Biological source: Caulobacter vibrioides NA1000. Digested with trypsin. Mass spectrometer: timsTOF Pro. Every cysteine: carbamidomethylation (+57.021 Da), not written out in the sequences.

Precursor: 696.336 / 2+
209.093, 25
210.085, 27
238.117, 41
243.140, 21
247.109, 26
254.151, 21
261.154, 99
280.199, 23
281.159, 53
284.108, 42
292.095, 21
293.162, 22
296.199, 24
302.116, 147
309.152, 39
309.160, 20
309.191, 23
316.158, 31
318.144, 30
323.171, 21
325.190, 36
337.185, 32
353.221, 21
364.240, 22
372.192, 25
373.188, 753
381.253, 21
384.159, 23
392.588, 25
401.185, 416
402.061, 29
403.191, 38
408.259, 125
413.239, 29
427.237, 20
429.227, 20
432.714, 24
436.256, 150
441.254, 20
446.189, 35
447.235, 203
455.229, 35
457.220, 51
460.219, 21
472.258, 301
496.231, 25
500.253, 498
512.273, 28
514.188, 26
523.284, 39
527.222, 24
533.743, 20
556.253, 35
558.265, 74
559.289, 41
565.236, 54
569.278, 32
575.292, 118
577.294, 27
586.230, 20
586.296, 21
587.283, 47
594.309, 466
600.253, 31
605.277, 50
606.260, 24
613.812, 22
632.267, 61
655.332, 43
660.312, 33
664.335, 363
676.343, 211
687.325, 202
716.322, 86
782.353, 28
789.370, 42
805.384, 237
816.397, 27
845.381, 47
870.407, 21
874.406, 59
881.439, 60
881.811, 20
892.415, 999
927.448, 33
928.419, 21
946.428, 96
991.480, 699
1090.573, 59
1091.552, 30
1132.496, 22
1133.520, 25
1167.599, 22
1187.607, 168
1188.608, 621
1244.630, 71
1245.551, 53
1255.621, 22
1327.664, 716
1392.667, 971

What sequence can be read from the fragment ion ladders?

Precursor (2+) at m/z 696.336: neutral mass 1390.657 Da.

Reading the y ions from the C-terminus, with water plus a proton (19.018) as the start:
y2 261.154: +242.136 = tentatively E + L/I, or K + N, order unknown
y3 447.235: +186.081 = W
y4 575.292: +128.057 = Q
y5 676.343: +101.051 = T
y6 805.384: +129.041 = E
y7 892.415: +87.031 = S
y8 991.480: +99.065 = V
y10 1187.607: +196.127 = tentatively P + V, order unknown
y11 1244.630: +57.023 = G
Mass difference, last y ion to MH+: 147.03 = M(+15.99)

For the b series, read from the N-terminus and start from a proton (1.007):
b 302.116: +301.109 = tentatively D + W, order unknown
b 401.185: +99.069 = V
b 500.253: +99.068 = V
b 587.283: +87.030 = S
b 716.322: +129.039 = E
b 1245.551: +529.229 = a gap that this step does not resolve
From the last b ion to the whole peptide (MH+, less water): 128.10 = K

Between the cleavages of b 302.116 and y 1187.607, by the precursor mass: 97.05 = P
Between the cleavages of b 1245.551 and y 261.154, by the precursor mass: 114.03 = N

The sequence assigned to this spectrum is M(+15.99)GPVVSETQWNK, and its computed mass is 1390.655 Da.

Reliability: 0.99
Peak identities: 261.154: y2, 447.235: y3, 575.292: y4, 676.343: y5, 805.384: y6, 403.191: y6++, 892.415: y7, 991.480: y8, 1187.607: y10, 594.309: y10++, 1244.630: y11, 302.116: b3, 401.185: b4, 500.253: b5, 587.283: b6, 716.322: b7, 1245.551: b11, 429.227: y3-H2O, 558.265: y4-NH3, 874.406: y7-H2O, 613.812: y11-H2O++, 238.117: b3-CH4SO, 284.108: b3-H2O, 337.185: b4-CH4SO, 436.256: b5-CH4SO, 523.284: b6-CH4SO, 569.278: b6-H2O, 881.439: b9-CH4SO, 928.419: b9-NH3, 373.188: a4, 472.258: a5, 559.289: a6, 664.335: prec-CH4SO++, 687.325: prec-H2O++, 254.151: internal-GPV, 296.199: internal-PVV, 353.221: internal-GPVV, 446.189: internal-SETQ, 512.273: internal-PVVSE